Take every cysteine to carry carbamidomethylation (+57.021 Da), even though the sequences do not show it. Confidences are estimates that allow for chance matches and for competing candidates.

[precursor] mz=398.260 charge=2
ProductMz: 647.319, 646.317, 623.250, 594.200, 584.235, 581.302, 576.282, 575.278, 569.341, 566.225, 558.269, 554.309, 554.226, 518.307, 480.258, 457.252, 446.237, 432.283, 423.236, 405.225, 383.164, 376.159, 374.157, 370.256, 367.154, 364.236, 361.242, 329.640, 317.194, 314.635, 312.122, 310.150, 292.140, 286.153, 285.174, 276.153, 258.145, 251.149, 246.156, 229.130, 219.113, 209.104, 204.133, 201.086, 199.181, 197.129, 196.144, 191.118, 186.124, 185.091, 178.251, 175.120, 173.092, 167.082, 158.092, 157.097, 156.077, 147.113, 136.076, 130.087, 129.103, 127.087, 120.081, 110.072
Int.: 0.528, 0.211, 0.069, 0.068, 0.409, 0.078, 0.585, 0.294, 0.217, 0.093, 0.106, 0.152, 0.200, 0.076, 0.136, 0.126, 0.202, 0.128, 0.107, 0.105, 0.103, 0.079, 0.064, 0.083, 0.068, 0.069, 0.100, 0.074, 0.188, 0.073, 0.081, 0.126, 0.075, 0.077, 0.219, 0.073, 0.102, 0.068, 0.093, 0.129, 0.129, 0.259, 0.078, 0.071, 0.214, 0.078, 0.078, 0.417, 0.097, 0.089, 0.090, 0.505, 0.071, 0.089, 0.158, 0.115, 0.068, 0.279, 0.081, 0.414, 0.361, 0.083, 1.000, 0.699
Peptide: LLHATIK (prob. 99%)
Modifications: none
Molecular formula: C37H66N10O9
Calculated mass: 794.5014 Da
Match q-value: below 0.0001
Precursor neutral mass: 794.505 Da
Order taken from the database: T5-I6
Fragment matches:
- y1 +K, 147.11
- y3 +TI, 361.24
- y4 +A, 432.28
- y5 +H, 569.34
- y5++, 285.17
- b3 +LLH, 364.24
- y1-H2O, 129.10
- y1-NH3, 130.09
- b5-H2O, 518.31
- a2, 199.18
- HAT-H2O internal, 292.14
- HAT internal, 310.15
- LHAT internal, 423.24
- immonium H, 110.07

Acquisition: The biological source of the sample is Moorella thermoacetica ATCC 39073. The sample: strain: ATCC 39073. Digestion protease: trypsin. The mass spectrometer used was Orbitrap Fusion Lumos, with HCD as the fragmentation method.